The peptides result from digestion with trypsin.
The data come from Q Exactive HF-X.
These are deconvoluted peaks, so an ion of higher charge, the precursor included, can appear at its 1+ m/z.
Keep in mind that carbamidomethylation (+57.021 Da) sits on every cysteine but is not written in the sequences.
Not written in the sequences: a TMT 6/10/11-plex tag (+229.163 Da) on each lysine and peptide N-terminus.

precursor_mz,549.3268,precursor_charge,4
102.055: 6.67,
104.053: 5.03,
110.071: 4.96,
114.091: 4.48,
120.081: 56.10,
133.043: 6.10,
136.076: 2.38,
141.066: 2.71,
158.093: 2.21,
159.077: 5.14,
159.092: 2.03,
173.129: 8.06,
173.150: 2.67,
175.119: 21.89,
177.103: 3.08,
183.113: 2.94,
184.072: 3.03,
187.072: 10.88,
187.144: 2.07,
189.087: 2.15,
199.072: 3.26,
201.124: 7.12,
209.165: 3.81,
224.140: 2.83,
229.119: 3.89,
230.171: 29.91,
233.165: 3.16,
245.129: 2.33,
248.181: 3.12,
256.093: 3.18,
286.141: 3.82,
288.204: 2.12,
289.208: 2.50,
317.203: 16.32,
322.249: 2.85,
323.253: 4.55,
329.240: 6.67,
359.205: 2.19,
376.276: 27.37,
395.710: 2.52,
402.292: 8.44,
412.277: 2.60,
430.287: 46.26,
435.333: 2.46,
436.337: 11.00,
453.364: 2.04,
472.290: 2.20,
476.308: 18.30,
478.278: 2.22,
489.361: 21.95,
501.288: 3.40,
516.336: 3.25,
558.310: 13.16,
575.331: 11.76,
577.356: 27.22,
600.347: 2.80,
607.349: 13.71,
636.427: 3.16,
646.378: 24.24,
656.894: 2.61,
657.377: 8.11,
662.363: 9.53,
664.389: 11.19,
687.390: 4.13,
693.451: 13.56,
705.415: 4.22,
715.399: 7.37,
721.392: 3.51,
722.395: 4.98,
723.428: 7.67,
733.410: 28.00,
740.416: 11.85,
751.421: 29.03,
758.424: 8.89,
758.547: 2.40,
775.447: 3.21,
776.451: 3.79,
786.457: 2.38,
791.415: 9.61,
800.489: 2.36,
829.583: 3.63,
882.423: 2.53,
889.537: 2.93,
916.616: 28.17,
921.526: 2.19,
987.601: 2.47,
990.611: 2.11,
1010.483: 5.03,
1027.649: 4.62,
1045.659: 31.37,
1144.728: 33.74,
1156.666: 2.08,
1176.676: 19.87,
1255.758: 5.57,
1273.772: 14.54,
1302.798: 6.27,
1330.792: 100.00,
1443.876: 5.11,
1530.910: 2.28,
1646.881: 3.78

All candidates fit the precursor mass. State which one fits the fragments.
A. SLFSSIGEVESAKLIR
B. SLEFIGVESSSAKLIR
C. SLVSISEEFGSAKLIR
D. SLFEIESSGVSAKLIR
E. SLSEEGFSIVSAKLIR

Final answer: A, SLFSSIGEVESAKLIR.

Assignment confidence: 99%
Peak identities:
mz,ion
102.055,imm E
120.081,imm F
141.066,int SA-H2O
158.093,y1-NH3+
159.077,int SA
173.129,int SI-CO
175.119,y1+
183.113,int SI-H2O
187.072,int GE
201.124,int SI
229.119,int EV
230.171,tag ion
286.141,int GEV
288.204,y2+
289.208,a1+
317.203,b1+
402.292,a2+
412.277,b2-H2O+
430.287,b2+
516.336,int SAK
577.356,b3+
646.378,b4-H2O+
656.894,y10-H2O++
664.389,b4+
723.428,a5+
733.410,b5-H2O+
751.421,b5+
758.547,y4+
829.583,y5+
916.616,y6+
921.526,b7+
1027.649,y7-H2O+
1045.659,y7+
1144.728,y8+
1255.758,y9-H2O+
1273.772,y9+
1330.792,y10+
1443.876,y11+
1530.910,y12+